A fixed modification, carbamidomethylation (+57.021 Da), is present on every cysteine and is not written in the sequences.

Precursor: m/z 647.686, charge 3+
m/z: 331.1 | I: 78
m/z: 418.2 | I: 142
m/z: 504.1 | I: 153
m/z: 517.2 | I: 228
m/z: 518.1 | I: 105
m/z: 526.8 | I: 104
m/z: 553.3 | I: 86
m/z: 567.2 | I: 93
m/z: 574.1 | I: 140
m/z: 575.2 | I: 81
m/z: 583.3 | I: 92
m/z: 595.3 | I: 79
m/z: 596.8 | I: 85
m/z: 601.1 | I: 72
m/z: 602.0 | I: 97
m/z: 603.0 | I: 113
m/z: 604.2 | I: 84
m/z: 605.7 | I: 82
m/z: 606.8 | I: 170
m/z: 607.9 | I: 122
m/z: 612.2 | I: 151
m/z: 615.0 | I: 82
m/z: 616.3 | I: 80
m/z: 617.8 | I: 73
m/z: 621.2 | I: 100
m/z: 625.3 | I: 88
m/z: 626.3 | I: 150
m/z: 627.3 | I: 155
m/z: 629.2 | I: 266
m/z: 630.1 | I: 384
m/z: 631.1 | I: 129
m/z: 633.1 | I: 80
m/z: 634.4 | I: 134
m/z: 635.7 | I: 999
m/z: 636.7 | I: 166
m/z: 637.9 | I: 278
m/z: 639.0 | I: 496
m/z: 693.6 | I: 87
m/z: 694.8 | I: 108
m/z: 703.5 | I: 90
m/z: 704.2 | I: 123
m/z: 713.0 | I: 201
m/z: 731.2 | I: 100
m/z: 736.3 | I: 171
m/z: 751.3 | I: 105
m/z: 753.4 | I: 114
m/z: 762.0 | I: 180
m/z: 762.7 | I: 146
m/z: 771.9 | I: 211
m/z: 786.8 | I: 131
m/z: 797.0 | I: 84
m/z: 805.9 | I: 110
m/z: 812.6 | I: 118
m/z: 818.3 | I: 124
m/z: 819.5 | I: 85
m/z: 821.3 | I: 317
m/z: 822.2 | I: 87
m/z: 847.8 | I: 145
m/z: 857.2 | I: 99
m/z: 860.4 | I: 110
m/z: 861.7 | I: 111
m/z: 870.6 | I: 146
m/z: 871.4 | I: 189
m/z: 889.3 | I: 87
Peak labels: y3+ = 331.1, y4+ = 418.2, y5+ = 517.2, y6+ = 630.1, y7+ = 731.2, y8+ = 818.3, y15++ = 771.9, y16++ = 821.3, b10++ = 526.8, b14++ = 713.0, b16++ = 805.9, y14++ or b7-H2O+ = 736.3, y5+ 13C = 518.1, y6+ 13C = 631.1
Putative peptide: LSVVAFHNPSASTLVSPSK [secure]
Mods: none
Matched intensity: 25%
Cleavages seen: 9 of 18
Protein: Fe2OG dioxygenase domain-containing protein (KP509_25G009600, A0A8T2RQ87)
Neutral mass: 1940.036 Da

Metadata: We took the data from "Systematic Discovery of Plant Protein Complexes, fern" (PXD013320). In terms of species, the sample is from Ceratopteris richardii. The sample: run type: fraction series; material: frond extract; extract: native extract, size exclusion chromatography. The peptides result from digestion with trypsin. Instrument: Orbitrap Fusion. The fragment scans are low resolution (about ±0.5 m/z).